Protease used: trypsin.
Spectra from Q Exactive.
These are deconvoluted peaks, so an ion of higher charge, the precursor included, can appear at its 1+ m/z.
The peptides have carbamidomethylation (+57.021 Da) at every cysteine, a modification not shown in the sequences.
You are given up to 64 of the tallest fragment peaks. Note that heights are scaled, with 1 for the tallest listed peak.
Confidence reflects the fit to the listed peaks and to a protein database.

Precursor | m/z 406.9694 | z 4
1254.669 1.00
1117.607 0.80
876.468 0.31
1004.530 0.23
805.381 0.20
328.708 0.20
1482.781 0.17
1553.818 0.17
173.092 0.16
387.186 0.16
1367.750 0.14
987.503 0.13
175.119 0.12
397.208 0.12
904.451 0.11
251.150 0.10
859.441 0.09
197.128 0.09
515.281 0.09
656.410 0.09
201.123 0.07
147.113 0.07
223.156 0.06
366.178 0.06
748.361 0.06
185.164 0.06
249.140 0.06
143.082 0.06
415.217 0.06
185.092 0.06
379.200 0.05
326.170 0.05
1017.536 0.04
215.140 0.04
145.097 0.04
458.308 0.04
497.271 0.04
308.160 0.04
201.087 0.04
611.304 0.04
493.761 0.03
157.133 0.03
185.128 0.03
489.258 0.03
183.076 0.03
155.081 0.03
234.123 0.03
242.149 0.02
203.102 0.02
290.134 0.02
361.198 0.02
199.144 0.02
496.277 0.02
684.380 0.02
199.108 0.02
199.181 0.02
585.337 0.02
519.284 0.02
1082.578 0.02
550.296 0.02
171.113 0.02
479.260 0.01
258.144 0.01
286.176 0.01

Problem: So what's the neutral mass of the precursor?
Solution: By the relation M = (m/z − 1.00728) × 4, M is 1623.848 Da.

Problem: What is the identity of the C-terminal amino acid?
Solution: Arginine (R).

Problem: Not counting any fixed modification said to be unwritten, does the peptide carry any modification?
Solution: None.

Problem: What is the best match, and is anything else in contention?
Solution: AADLHLQPGYRVER 99%

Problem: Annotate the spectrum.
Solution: 1254.669 y10, 1117.607 y9, 876.468 y7, 1004.530 y8, 1482.781 y12, 1553.818 y13, 1367.750 y11, 987.503 y8-NH3, 175.119 y1, 251.150 internal-LH, 859.441 y7-NH3, 223.156 internal-LH-CO, 366.178 internal-DLH, 143.082 b2, 415.217 b8-NH3++, 493.761 y8-H2O++, 155.081 internal-PG, 242.149 internal-LQ, 684.380 y11++, 479.260 internal-DLHL